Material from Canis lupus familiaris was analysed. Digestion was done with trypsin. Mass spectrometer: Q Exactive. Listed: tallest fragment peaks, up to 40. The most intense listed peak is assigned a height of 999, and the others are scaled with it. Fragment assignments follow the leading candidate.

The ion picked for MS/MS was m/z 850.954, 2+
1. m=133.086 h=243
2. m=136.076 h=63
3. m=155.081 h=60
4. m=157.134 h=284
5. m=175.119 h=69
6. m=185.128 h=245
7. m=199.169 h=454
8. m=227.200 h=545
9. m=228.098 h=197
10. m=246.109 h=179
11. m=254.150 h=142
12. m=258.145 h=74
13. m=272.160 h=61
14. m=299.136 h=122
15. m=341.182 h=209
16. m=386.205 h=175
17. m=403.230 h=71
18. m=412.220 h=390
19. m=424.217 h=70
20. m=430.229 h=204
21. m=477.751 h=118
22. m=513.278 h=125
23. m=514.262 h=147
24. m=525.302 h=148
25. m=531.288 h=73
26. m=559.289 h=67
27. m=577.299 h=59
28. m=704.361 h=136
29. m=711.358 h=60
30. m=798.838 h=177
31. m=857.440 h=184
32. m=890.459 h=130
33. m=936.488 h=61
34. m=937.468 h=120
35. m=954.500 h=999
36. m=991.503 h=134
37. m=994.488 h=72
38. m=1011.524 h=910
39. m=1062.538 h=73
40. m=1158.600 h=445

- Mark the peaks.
  155.081 → int(GP)
157.134 → a2
185.128 → b2
228.098 → int(SGT-H2O)
246.109 → int(SGT)
254.150 → b3-H2O
258.145 → y2-NH3
272.160 → b3
386.205 → y3-NH3
403.230 → y3
412.220 → b5-H2O
424.217 → int(PPTQ)
430.229 → b5
477.751 → y8^2
513.278 → y4-H2O
514.262 → y4-NH3
525.302 → b6-H2O
531.288 → y4
857.440 → y7
936.488 → y8-H2O
937.468 → y8-NH3
954.500 → y8
994.488 → y9-NH3
1011.524 → y9
1158.600 → y10

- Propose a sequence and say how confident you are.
  ALSGTLFGPPTQQQQK - 0.99

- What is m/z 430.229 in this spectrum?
  The peak at m/z 430.229 is assigned to b5, which represents the first 5 residues (ALSGT), charge 1+.

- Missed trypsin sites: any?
  No missed sites.

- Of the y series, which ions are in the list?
  y3, y4, y7, y8, y9 and y10.

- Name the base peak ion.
  That's y8 at m/z 954.500, in other words the last 8 residues (PPTQQQQK), charge 1+.